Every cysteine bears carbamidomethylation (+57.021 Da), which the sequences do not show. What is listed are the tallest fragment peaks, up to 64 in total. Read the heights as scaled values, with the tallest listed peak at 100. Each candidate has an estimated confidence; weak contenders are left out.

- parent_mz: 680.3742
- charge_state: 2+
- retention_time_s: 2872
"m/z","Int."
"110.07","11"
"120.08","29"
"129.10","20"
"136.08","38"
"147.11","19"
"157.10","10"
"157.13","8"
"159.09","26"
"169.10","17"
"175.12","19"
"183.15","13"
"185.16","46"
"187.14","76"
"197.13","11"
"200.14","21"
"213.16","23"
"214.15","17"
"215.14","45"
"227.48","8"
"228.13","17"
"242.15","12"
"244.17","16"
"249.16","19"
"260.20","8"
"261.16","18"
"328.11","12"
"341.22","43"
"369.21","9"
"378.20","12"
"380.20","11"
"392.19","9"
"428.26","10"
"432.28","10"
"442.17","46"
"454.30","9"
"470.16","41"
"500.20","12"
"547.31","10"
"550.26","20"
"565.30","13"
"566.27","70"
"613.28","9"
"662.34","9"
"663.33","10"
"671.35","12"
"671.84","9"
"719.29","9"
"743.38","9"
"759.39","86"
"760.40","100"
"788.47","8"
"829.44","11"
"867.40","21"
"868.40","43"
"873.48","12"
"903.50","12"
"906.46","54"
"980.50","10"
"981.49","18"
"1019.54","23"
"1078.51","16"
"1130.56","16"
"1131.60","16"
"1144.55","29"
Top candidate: LVQLFPDDTALK - near certain, 99%
Modified residues: none; Share of listed intensity explained: 32%; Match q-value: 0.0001; Protein's organism: Bos taurus; Residues whose order the peaks leave open: L1-V2, T9-A10
Assigned peaks: 147.11 (y1), 260.20 (y2), 432.28 (y4), 547.31 (y5), 662.34 (y6), 759.39 (y7), 380.20 (y7^2), 906.46 (y8), 1019.54 (y9), 213.16 (b2), 341.22 (b3), 454.30 (b4), 129.10 (y1-H2O), 1130.56 (y10-NH3), 565.30 (y10-H2O^2), 185.16 (a2), 328.11 (int. PDD), 500.20 (int. PDDTA), 613.28 (int. PDDTAL), 120.08 (Imm-F)

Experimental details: Species sampled: Bos taurus. Sample conditions: strain: Holstein; material: rumen epithelium. Protease for the digest: trypsin. Spectra from Q Exactive HF, fragmentation method HCD.